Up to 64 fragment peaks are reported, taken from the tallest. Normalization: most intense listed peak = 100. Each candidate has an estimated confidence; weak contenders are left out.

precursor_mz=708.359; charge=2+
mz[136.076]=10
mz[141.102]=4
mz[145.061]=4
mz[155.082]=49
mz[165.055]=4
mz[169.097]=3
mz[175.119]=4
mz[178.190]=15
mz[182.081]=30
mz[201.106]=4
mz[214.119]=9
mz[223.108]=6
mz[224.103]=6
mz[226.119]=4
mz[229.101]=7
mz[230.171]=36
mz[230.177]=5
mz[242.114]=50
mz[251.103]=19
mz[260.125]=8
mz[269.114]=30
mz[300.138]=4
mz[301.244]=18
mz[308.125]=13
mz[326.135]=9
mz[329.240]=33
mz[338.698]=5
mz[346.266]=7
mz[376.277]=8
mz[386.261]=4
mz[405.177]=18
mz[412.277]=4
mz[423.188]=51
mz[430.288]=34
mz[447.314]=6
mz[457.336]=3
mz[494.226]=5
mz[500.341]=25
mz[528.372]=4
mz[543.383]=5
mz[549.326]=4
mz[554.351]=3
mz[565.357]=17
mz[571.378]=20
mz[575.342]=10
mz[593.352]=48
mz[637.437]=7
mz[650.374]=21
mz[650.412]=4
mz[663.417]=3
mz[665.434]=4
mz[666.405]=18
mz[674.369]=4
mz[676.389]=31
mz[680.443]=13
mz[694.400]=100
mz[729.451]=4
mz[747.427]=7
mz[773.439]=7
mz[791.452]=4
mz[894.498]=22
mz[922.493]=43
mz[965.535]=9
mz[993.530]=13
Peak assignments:
- 182.081: y1 +Y
- 269.114: y2 +S
- 326.135: y3 +G
- 423.188: y4 +P
- 494.226: y5 +A
- 329.240: b1 +[TMT6plex]-V
- 430.288: b2 +T
- 593.352: b3 +Y
- 694.400: b4 +T
- 791.452: b5 +P
- 922.493: b6 +M
- 993.530: b7 +A
- 251.103: y2-H2O
- 308.125: y3-H2O
- 405.177: y4-H2O
- 412.277: b2-H2O
- 575.342: b3-H2O
- 676.389: b4-H2O
- 773.439: b5-H2O
- 301.244: a1
- 565.357: a3
- 666.405: a4
- 894.498: a6
- 965.535: a7
- 141.102: internal-AP-CO
- 145.061: internal-GS
- 155.082: internal-PG
- 169.097: internal-AP
- 201.106: internal-PM-CO
- 224.103: internal-PGS-H2O
- 226.119: internal-APG
- 229.101: internal-PM
- 242.114: internal-PGS
- 300.138: internal-PMA
- 136.076: immonium Y
- 230.171: whole tag
Sequences that fit:
* [TMT6plex]-VTYTPMAPGSY [99%]
PTMs: a TMT 6/10/11-plex tag on the N-terminus
Elemental formula: C62[13C]4H99N12[15N]O19S
Calculated mass: 1414.7005 Da
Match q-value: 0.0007
Protein match: Filamin-A (FLNA, P21333)
Measured neutral mass: 1414.703 Da
Residues whose order the peaks leave open: none

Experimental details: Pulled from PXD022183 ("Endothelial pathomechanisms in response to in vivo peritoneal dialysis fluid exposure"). Organism of origin: Homo sapiens. Digested with trypsin. Mass spectrometer: Q Exactive. Fragmentation method: HCD.